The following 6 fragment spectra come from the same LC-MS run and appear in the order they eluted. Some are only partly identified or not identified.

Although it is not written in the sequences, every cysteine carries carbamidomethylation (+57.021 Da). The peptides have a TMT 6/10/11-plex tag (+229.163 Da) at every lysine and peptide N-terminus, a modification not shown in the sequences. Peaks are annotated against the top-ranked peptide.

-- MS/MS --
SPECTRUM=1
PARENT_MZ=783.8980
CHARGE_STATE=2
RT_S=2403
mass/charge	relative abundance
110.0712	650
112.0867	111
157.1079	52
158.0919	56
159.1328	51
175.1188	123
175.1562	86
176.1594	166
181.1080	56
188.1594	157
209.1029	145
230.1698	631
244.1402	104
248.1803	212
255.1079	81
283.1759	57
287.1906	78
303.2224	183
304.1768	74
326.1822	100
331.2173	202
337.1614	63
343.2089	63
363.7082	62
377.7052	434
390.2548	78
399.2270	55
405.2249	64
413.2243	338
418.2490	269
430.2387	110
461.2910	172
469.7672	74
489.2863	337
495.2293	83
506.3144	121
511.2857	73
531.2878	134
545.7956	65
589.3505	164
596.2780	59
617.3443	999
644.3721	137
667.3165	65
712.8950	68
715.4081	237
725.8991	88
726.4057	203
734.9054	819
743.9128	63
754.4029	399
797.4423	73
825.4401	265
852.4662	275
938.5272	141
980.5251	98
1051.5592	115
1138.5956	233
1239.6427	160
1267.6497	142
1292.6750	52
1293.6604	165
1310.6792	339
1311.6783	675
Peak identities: 175.1188 y1 +R, 331.2173 b1 +T, 418.2490 b2 +S, 489.2863 b3 +A, 617.3443 b4 +Q, 754.4029 b5 +H, 825.4401 b6 +A, 413.2243 b6^2, 938.5272 b7 +L, 469.7672 b7^2, 157.1079 y1-H2O, 158.0919 y1-NH3, 244.1402 y2-H3PO4, 343.2089 y3-H3PO4, 430.2387 y4-H3PO4, 531.2878 y5-H3PO4, 644.3721 y6-H3PO4, 715.4081 y7-H3PO4, 852.4662 y8-H3PO4, 980.5251 y9-H3PO4, 1051.5592 y10-H3PO4, 1138.5956 y11-H3PO4, 511.2857 b8-H2O^2, 303.2224 a1, 390.2548 a2, 461.2910 a3, 589.3505 a4, 726.4057 a5, 797.4423 a6, 734.9054 precursor-H3PO4^2, 181.1080 HA-CO internal, 209.1029 HA internal, 337.1614 AQH internal, 110.0712 immonium H, 112.0867 immonium R-NH3, 230.1698 intact tag
ID: TSAQHALTSVS[+79.9663]R
P(correct): 0.98
Calculated monoisotopic mass: 1565.7766 Da | Stretches of unproven order: T8-S11

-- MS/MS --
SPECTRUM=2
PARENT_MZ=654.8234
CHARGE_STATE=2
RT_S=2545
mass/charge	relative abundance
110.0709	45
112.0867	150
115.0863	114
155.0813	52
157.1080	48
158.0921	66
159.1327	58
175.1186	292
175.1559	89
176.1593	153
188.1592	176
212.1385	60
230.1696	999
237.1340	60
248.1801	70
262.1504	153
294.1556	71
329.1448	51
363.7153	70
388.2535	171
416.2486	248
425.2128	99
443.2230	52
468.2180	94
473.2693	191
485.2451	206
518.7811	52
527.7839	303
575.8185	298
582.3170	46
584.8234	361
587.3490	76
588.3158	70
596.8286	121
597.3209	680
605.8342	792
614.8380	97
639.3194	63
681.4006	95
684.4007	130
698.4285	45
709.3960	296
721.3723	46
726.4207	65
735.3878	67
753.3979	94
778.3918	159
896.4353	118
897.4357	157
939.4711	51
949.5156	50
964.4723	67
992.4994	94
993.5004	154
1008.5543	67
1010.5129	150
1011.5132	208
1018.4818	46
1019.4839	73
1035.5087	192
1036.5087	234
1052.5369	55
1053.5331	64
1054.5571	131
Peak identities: 175.1186 y1 +R, 262.1504 y2 +S, 416.2486 b1 +W, 473.2693 b2 +G, 726.4207 b4 +PR, 363.7153 b4^2, 157.1080 y1-H2O, 158.0921 y1-NH3, 485.2451 y5-H3PO4, 709.3960 b4-NH3, 949.5156 b7-H3PO4, 518.7811 b8-H3PO4^2, 388.2535 a1, 698.4285 a4, 605.8342 precursor-H3PO4^2, 112.0867 immonium R-NH3, 230.1696 intact tag
ID: WGPRPGS[+79.9663]SR
P(correct): 0.90
Alternative assignments: WGPRPGSS[+79.9663]R - 0.05
The peaks do not settle the modification site.
Calculated monoisotopic mass: 1307.6339 Da | Stretches of unproven order: P3-R4, P5-S7

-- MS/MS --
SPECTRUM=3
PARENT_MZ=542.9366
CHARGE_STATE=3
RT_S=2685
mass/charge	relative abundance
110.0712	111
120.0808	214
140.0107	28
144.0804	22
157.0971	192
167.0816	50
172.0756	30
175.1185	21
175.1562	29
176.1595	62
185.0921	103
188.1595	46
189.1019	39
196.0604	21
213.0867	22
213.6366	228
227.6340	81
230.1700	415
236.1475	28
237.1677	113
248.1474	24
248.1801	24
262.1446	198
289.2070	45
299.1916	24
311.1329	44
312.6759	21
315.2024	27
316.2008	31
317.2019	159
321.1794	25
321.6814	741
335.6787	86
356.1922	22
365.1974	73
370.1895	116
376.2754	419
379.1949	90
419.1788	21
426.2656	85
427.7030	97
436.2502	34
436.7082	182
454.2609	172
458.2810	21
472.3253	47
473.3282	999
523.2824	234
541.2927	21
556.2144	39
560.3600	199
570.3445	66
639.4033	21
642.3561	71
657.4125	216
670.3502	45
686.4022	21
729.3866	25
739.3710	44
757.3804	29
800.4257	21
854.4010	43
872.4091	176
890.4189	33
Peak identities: 376.2754 y1 +K, 473.3282 y2 +P, 237.1677 y2^2, 560.3600 y3 +S, 657.4125 y4 +P, 317.2019 b1 +S, 454.2609 b2 +H, 227.6340 b2^2, 311.1329 b3^2 +S[+79.9663], 639.4033 y4-H2O, 436.2502 b2-H2O, 523.2824 b3-H3PO4, 262.1446 b3-H3PO4^2, 670.3502 b4-H3PO4, 335.6787 b4-H3PO4^2, 757.3804 b5-H3PO4, 379.1949 b5-H3PO4^2, 419.1788 b5-H2O^2, 872.4091 b6-H3PO4, 436.7082 b6-H3PO4^2, 289.2070 a1, 426.2656 a2, 157.0971 PS-CO internal, 167.0816 PS-H2O internal, 185.0921 PS internal, 213.0867 DP internal, 110.0712 immonium H, 120.0808 immonium F, 230.1700 intact tag
ID: SHS[+79.9663]FSDPSPK
P(correct): 0.98
Calculated monoisotopic mass: 1625.7856 Da | Stretches of unproven order: F4-D6

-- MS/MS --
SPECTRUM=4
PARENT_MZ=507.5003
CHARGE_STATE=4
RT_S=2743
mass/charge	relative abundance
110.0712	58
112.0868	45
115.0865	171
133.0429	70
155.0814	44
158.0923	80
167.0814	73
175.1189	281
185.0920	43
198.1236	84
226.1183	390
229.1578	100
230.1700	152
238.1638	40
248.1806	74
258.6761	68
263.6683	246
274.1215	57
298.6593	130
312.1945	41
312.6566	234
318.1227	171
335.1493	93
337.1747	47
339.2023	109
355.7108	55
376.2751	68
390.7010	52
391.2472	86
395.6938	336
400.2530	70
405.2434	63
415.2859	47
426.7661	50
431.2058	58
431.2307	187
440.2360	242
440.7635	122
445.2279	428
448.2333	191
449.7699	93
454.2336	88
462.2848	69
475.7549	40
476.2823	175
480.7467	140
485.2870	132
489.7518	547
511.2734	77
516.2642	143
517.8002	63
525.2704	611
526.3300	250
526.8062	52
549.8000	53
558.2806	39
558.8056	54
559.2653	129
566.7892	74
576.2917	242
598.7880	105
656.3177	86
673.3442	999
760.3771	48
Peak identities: 175.1189 y1 +R, 335.1493 y2 +C, 448.2333 y3 +L, 576.2917 y4 +Q, 673.3442 y5 +P, 337.1747 y5^2, 760.3771 y6 +S, 229.1578 b2^2 +AR, 312.6566 b3^2 +S[+79.9663], 454.2336 b6^2 +PSV, 489.7518 b7^2 +A, 525.2704 b8^2 +A, 598.7880 b9^2 +M[+15.9949], 158.0923 y1-NH3, 318.1227 y2-NH3, 431.2058 y3-NH3, 558.2806 y4-H2O, 559.2653 y4-NH3, 656.3177 y5-NH3, 526.3300 b3-H3PO4, 263.6683 b3-H3PO4^2, 312.1945 b4-H3PO4^2, 355.7108 b5-H3PO4^2, 395.6938 b5-H2O^2, 405.2434 b6-H3PO4^2, 445.2279 b6-H2O^2, 440.7635 b7-H3PO4^2, 480.7467 b7-H2O^2, 476.2823 b8-H3PO4^2, 516.2642 b8-H2O^2, 549.8000 b9-H3PO4^2, 167.0814 PS-H2O internal, 185.0920 PS internal, 198.1236 PQ-CO internal, 226.1183 PQ internal, 274.1215 LC internal, 339.2023 PQL internal, 112.0868 immonium R-NH3, 133.0429 immonium C(cam), 230.1700 intact tag
ID: ARS[+79.9663]PSVAAM[+15.9949]ASPQLCR
P(correct): 0.99
Calculated monoisotopic mass: 2025.9692 Da | Stretches of unproven order: A1-R2, P4-V6

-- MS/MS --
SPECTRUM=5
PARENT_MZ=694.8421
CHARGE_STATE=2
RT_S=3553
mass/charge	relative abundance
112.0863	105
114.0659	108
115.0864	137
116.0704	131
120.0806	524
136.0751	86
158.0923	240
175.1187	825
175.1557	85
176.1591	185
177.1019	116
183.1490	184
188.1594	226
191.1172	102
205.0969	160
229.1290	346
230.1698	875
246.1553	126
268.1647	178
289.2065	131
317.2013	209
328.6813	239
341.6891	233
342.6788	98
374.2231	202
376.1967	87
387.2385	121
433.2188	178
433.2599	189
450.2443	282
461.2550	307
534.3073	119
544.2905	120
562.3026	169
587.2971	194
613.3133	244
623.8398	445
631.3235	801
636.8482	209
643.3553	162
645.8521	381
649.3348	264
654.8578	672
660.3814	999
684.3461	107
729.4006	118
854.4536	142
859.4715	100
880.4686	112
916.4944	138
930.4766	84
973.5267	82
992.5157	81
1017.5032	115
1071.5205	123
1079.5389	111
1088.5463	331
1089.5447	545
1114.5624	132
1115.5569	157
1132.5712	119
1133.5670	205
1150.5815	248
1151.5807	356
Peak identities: 175.1187 y1 +R, 246.1553 y2 +A, 450.2443 y4 +GF, 660.3814 y6 +PL, 317.2013 b1 +S, 374.2231 b2 +G, 461.2550 b3 +S, 562.3026 b4 +T, 158.0923 y1-NH3, 229.1290 y2-NH3, 376.1967 y3-NH3, 433.2188 y4-NH3, 643.3553 y6-NH3, 729.4006 y7-H3PO4, 544.2905 b4-H2O, 631.3235 b5-H3PO4, 289.2065 a1, 433.2599 a3, 534.3073 a4, 645.8521 precursor-H3PO4^2, 177.1019 GF-CO internal, 205.0969 GF internal, 268.1647 PLG internal, 112.0863 immonium R-NH3, 120.0806 immonium F, 230.1698 intact tag
ID: SGSTS[+79.9663]PLGFAR
P(correct): 0.99
Calculated monoisotopic mass: 1387.6700 Da | Stretches of unproven order: P6-L7, G8-F9

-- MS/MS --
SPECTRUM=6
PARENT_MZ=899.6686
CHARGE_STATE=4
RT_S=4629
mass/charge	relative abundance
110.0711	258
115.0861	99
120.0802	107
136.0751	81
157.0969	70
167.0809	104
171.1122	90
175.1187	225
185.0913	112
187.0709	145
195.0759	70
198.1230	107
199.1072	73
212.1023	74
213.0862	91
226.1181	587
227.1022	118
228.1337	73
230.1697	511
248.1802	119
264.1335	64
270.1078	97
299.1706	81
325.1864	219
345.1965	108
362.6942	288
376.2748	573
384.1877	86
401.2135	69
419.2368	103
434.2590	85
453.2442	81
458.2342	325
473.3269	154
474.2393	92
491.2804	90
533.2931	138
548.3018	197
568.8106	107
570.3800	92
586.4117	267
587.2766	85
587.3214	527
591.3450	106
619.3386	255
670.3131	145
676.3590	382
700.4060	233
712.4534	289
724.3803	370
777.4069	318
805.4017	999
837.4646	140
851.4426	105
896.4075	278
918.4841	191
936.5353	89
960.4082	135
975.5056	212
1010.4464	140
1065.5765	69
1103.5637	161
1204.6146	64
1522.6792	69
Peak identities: 175.1187 y1 +R, 401.2135 y3 +PE, 458.2342 y4 +G, 587.2766 y5 +E, 960.4082 y8 +PEM[+15.9949], 434.2590 b2 +GF, 491.2804 b3 +G, 548.3018 b4 +G, 619.3386 b5 +A, 676.3590 b6 +G, 805.4017 b7 +E, 918.4841 b8 +L, 975.5056 b9 +G, 1103.5637 b10 +Q, 1204.6146 b11 +T, 384.1877 y3-NH3, 670.3131 y6-CH4SO, 896.4075 y8-CH4SO, 1010.4464 y9-CH4SO, 591.3450 a5, 777.4069 a7, 299.1706 LGQ internal, 325.1864 PQV internal, 453.2442 PQVQ internal, 120.0802 immonium F, 230.1697 intact tag
ID: GFGGAGELGQTPQVQAALS[+79.9663]VSQENPEM[+15.9949]EGPER
P(correct): 0.45
Alternative assignments: GFGGAGELGQTPQVQAALSVS[+79.9663]QENPEM[+15.9949]EGPER - 0.35; GFGGAGELGQT[+79.9663]PQVQAALSVSQENPEM[+15.9949]EGPER - 0.10
The peaks do not settle the modification site.

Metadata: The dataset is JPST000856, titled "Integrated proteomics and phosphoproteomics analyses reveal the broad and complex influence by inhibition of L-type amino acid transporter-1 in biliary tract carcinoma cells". Sample organism: Homo sapiens. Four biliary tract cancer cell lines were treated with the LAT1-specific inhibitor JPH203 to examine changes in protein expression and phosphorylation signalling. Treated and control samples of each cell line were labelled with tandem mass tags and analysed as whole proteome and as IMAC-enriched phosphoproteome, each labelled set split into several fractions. Conditions of this sample: strain: KKU-100; material: biliary tract cancer cells; extract: IMAC phosphopeptide enrichment. The sample was digested using trypsin. The instrument in this experiment was Q Exactive.